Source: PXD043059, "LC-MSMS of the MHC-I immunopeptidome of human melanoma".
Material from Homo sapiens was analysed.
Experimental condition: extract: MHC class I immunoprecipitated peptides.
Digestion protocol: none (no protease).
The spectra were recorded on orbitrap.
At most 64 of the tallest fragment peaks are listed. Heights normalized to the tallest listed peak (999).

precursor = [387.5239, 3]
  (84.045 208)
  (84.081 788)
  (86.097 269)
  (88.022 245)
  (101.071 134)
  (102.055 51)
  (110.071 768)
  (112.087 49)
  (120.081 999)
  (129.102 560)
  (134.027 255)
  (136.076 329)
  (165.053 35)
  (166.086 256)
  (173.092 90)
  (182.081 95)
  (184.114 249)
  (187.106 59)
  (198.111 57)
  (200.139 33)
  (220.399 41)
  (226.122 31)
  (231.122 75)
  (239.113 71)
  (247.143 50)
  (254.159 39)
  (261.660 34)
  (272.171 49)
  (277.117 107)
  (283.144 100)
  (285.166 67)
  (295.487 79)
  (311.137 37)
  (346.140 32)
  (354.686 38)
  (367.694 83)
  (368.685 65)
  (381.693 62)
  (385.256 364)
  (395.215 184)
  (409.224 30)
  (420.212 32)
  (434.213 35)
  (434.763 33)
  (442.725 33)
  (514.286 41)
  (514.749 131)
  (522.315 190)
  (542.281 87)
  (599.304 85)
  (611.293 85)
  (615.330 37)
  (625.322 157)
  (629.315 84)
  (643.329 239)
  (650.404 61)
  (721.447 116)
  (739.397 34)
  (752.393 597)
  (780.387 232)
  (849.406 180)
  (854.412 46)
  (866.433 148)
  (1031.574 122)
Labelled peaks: 166.086 y1 | 395.215 b3 | 198.111 b3++ | 542.281 b4 | 643.329 b5 | 780.387 b6 | 434.213 b7++ | 277.117 y2-NH3 | 625.322 b5-H2O | 381.693 b6-H2O++ | 849.406 b7-H2O | 514.286 a4 | 615.330 a5 | 752.393 a6 | 84.045 immonium Q-NH3 | 101.071 immonium Q | 110.071 immonium H | 112.087 immonium R-NH3 | 120.081 immonium F
Proposed peptide: RTHFTHSQF (prob. 0.99)
Modified residues: none; Elemental formula: C52H73N17O14; Precursor error: -2.1 ppm; Source protein: Structural maintenance of chromosomes protein 2 (SMC2, O95347); Protein positions: 1132-1140; Measured neutral mass: 1159.550 Da; Order not fixed by the main ion series: R1-H3
Further peaks fit a co-eluting peptide: KYFAKHPRL [z=3] - 385.256 y3 | 522.315 y4 | 650.404 y5 | 721.447 y6 | 1031.574 y8